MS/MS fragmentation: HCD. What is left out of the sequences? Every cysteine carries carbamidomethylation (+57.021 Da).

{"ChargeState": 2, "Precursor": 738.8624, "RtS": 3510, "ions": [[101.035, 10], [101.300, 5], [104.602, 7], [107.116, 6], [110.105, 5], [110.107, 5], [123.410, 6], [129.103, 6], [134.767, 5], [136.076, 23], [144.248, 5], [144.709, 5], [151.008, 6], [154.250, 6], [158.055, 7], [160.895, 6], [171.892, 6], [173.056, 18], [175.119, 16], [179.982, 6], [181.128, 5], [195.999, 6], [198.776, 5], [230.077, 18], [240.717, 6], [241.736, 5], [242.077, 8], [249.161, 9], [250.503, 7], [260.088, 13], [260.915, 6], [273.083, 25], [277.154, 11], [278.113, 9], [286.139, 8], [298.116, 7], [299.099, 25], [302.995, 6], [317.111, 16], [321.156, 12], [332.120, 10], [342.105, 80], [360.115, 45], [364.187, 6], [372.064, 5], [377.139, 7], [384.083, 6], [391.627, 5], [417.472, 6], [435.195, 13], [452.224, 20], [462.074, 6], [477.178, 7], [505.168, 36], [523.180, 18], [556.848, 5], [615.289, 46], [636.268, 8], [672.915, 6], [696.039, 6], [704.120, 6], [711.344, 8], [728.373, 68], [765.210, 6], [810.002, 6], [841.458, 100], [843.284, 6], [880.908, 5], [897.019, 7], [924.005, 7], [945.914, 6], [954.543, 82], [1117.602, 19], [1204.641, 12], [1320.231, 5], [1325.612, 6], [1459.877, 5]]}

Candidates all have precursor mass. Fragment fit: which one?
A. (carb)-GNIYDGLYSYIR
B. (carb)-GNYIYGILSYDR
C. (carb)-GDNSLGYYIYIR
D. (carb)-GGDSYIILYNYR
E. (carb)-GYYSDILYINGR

Best fit: D

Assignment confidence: 99%
Ion assignments: 175.12 [y1] | 452.22 [y3] | 615.29 [y4] | 728.37 [y5] | 841.46 [y6] | 954.54 [y7] | 1117.60 [y8] | 1204.64 [y9] | 101.04 [b1] | 158.06 [b2] | 273.08 [b3] | 360.12 [b4] | 523.18 [b5] | 636.27 [b6] | 321.16 [y2-NH3] | 435.20 [y3-NH3] | 711.34 [y5-NH3] | 342.11 [b4-H2O] | 505.17 [b5-H2O] | 332.12 [a4] | 173.06 [int. GD] | 242.08 [int. GDS-H2O] | 249.16 [int. YI-CO] | 260.09 [int. GDS] | 277.15 [int. YI] | 278.11 [int. YN] | 364.19 [int. SYI] | 136.08 [Imm-Y]